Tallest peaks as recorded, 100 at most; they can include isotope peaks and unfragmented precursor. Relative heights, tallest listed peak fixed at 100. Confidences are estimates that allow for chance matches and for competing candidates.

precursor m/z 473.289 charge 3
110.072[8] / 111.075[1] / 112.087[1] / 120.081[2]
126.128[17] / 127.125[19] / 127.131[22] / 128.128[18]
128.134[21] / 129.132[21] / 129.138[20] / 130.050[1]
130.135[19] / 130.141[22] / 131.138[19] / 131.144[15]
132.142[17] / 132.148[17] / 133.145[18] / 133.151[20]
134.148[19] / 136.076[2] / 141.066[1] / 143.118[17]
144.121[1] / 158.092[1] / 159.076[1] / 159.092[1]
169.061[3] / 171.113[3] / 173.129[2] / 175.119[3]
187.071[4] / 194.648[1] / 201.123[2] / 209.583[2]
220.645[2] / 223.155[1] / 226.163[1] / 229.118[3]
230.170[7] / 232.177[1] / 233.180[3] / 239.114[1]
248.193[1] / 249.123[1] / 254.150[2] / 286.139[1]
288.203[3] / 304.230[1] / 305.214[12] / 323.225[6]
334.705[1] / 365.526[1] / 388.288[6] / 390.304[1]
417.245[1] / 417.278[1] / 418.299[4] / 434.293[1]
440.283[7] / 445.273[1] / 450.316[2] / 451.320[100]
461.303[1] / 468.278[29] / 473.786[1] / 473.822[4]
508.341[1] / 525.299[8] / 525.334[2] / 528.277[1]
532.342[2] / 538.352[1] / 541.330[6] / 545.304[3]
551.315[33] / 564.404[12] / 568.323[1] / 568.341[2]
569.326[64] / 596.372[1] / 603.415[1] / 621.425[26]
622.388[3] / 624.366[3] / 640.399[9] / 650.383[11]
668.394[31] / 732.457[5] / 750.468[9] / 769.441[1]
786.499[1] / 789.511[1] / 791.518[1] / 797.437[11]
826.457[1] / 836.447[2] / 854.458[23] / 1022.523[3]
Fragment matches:
y1+: 451.320
y1++: 226.163
y2+: 564.404
y3+: 621.425
y4+: 750.468
b1+: 468.278
b2+: 569.326
b3+: 668.394
b4+: 797.437
b5+: 854.458
y1-NH3+: 434.293
y3-H2O+: 603.415
y4-H2O+: 732.457
b2-H2O+: 551.315
b3-H2O+: 650.383
b5-H2O+: 836.447
a1+: 440.283
a2+: 541.330
a3+: 640.399
a4+: 769.441
a5+: 826.457
int. GL-CO: 143.118
int. EG-CO: 159.076
int. EG-H2O: 169.061
int. GL: 171.113
int. TV-CO: 173.129
int. EG: 187.071
int. TV: 201.123
int. VE: 229.118
int. VEG: 286.139
immonium Y: 136.076
cleaved tag: 305.214
tag reporter: 126.128
tag reporter: 127.125
tag reporter: 127.131
tag reporter: 128.128
tag reporter: 128.134
tag reporter: 129.132
tag reporter: 129.138
tag reporter: 130.135
tag reporter: 130.141
tag reporter: 131.138
tag reporter: 131.144
tag reporter: 132.142
tag reporter: 132.148
tag reporter: 133.145
tag reporter: 133.151
tag reporter: 134.148
int. GL-CO iso1: 144.121
Suggested sequence: [+304.2071]-YTVEGLK[+304.2071] (99%)
Monoisotopic mass: 1416.8474 Da | Matched intensity: 88% | Bond coverage: 6 of 6 | Observed mass: 1416.845 Da

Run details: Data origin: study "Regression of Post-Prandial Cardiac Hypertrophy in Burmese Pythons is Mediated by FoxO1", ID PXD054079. This one is from Python bivittatus. Experimental condition: material: heart ventricle tissue; mixed: pooled feeding timepoints (TMT multiplex). The protease used was trypsin. Source instrument: Q Exactive HF-X. These are deconvoluted peaks, so an ion of higher charge, the precursor included, can appear at its 1+ m/z.